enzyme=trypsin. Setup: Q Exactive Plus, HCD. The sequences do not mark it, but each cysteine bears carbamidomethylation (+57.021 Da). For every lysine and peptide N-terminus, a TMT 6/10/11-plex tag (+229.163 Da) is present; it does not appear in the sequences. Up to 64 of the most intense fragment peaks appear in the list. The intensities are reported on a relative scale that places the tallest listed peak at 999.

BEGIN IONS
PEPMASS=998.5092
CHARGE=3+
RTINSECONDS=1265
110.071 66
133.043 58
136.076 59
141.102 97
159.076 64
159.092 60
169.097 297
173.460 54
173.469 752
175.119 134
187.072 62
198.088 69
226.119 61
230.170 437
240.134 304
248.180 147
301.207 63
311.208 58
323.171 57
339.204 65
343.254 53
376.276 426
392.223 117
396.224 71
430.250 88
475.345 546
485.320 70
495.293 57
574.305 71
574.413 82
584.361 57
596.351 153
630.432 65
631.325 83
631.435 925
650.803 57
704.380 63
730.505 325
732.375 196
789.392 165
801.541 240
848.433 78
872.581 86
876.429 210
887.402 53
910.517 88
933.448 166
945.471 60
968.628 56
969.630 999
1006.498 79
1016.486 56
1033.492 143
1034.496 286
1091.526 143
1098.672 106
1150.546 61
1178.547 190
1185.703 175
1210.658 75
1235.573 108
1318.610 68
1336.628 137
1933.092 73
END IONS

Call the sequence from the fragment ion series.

A precursor at m/z 998.5092 with charge 3+ means a neutral mass of 2992.506 Da.

y ions, from the C-terminus, starting at water plus a proton (19.018):
y1 376.276: +357.258 = K(+229.16)
y2 475.345: +99.069 = V
y3 574.413: +99.068 = V
y4 631.435: +57.022 = G
y5 730.505: +99.070 = V
y6 801.541: +71.036 = A
y7 872.581: +71.040 = A
y8 969.630: +97.049 = P
y9 1098.672: +129.042 = E
y10 1185.703: +87.031 = S
Delta mass, final y ion to intact peptide (MH+): 1807.81 = a stretch that the mass alone does not identify

Beginning at a proton (1.007), read the b ions from the N-terminus:
b1 301.207: +300.200 = A with the terminal +229.16
b2 430.250: +129.043 = E
b4 574.305: +144.055 = tentatively G + S, order unknown
b5 631.325: +57.020 = G
b6 732.375: +101.050 = T
b7 789.392: +57.017 = G
b8 876.429: +87.037 = S
b9 933.448: +57.019 = G
b10 1034.496: +101.048 = T
b11 1091.526: +57.030 = G
b12 1178.547: +87.021 = S
b13 1235.573: +57.026 = G
b14 1336.628: +101.055 = T

From b 1336.628, y 1185.703 and the neutral mass: 472.19 = a stretch that the mass alone does not identify

Together the steps give AE(144.055 Da)GTGSGTGSGT(472.19 Da)SEPAAVGVVK, with each open stretch written as its mass.

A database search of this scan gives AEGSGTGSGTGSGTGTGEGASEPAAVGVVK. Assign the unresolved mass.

- GS: calculated 144.053, observed 144.055
- GTGEGA: calculated 472.192, observed 472.19
Total: 2992.499 Da calculated, 2992.506 Da from the precursor.

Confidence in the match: 0.99
Fragment annotation: 969.630: y8, 631.435: y4, 475.345: y2, 230.170: whole tag, 376.276: y1, 730.505: y5, 240.134: internal PAA, 169.097: internal PA, 1034.496: b10, 801.541: y6, 876.429: b8, 732.375: b6, 1178.547: b12, 1185.703: y10, 933.448: b9, 789.392: b7, 1091.526: b11, 1336.628: b14, 1235.573: b13, 1098.672: y9, 141.102: internal PA-CO, 430.250: b2, 872.581: y7, 631.325: b5, 574.413: y3, 1006.498: a10, 848.433: a8, 574.305: b4, 396.224: internal PAAVG, 485.320: y8²⁺, 1318.610: b14-H2O, 339.204: internal PAAV, 159.076: internal GT, 301.207: b1, 704.380: a6, 187.072: internal EG, 495.293: internal PAAVGV, 1016.486: b10-H2O